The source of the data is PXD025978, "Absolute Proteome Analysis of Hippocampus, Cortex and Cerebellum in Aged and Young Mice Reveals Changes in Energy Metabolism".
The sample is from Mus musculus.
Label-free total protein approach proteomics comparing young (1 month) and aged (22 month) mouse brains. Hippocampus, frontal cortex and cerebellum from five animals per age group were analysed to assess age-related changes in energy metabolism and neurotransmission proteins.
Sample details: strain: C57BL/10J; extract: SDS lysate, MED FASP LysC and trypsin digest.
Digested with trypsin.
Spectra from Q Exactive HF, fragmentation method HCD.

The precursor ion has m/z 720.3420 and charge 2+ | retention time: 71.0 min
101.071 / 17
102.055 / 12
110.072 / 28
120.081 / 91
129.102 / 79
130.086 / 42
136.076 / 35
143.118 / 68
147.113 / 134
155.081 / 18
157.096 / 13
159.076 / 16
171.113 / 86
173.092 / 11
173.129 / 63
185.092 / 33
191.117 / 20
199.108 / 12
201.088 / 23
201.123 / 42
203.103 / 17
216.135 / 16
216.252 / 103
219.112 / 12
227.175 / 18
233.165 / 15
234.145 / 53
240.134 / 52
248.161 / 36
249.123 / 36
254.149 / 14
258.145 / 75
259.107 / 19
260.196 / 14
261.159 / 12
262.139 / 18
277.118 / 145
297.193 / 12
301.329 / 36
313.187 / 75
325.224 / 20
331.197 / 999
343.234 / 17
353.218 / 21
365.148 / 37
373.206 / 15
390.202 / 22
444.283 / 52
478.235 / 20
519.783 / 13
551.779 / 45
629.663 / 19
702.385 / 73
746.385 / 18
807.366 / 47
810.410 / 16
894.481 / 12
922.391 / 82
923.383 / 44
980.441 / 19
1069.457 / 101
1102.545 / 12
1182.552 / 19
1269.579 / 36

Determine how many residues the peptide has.
13 amino acid residues.

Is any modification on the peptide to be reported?
No, nothing to report.

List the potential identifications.
- VASLFDSNQICDK [99%]

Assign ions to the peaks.
y1 = 147.113, y2 = 262.139, y3 = 365.148, y4 = 478.235, y7 = 807.366, y8 = 922.391, y9 = 1069.457, y10 = 1182.552, y11 = 1269.579, b2 = 171.113, b3 = 258.145, y1-H2O = 129.102, y1-NH3 = 130.086, b3-H2O = 240.134, b4-H2O = 353.218, a2 = 143.118, immonium Q = 101.071, immonium F = 120.081

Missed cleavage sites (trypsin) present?
Count: 0.

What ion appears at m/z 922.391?
For m/z 922.391, the assignment is y8: the last 8 residues (DSNQICDK), charge 1+.